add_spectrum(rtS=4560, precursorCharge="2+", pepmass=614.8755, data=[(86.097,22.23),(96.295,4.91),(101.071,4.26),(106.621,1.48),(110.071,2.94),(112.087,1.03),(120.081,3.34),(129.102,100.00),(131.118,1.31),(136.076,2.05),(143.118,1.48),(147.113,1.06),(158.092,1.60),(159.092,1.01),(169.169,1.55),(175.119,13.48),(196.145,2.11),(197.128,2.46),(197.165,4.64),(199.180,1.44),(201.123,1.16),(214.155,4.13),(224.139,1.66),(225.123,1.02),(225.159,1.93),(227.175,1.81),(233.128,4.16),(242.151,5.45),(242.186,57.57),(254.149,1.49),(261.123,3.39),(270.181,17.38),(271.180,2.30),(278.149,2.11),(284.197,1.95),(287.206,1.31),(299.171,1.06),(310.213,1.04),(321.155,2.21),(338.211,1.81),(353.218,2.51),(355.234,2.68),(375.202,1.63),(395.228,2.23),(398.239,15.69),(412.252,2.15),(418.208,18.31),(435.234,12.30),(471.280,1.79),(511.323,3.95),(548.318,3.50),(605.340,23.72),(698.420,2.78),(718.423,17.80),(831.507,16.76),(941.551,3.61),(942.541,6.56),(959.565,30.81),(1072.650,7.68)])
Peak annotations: imm. L/I 86.097, imm. Q 101.071, imm. R-NH3 112.087, a1 129.102, imm. Y 136.076, y1-NH3 158.092, y1 175.119, LL-CO internal 199.180, LQ-CO internal 214.155, LL internal 227.175, PY-CO internal 233.128, LQ internal 242.151, a2 242.186, PY internal 261.123, b2 270.181, LLG internal 284.197, y2-NH3 321.155, LQL internal 355.234, b3 398.239, QLLG internal 412.252, y3-NH3 418.208, y3 435.234, b4 511.323, y4 548.318, y5 605.340, y6 718.423, y7 831.507, y8-NH3 942.541, y8 959.565, y9 1072.650
Potential peptides: {"[+57.0215]-VLQLLGLPYR": "85%"}
PTMs: carbamidomethylation on the N-terminus | Theoretical neutral mass: 1227.7339 Da | Precursor error: +2.0 ppm | Explained intensity: 87% | Protein match: Serine--tRNA ligase (serS, P0A8L3)

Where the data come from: The sample was obtained from Escherichia coli. enzyme=trypsin. Acquisition: HCD on Q Exactive.